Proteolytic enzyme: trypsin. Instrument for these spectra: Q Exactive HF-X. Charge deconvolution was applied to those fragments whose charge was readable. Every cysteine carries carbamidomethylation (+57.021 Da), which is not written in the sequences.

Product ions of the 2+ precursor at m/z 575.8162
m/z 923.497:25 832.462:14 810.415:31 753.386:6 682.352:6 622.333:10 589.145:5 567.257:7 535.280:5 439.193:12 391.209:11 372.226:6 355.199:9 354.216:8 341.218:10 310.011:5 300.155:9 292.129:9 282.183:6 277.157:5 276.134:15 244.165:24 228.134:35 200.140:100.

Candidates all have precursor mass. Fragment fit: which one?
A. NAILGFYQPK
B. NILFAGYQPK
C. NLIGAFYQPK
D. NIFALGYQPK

It is C, NLIGAFYQPK.

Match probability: 99%
Fragment assignments: a2 200.140, b2 228.134, y7 810.415, y8 923.497, y2 244.165, int GAF 276.134, int FYQ 439.193, b3 341.218, int YQ 292.129, y3-NH3 355.199, y3-H2O 354.216, y5 682.352, y3 372.226, y6 753.386, y4 535.280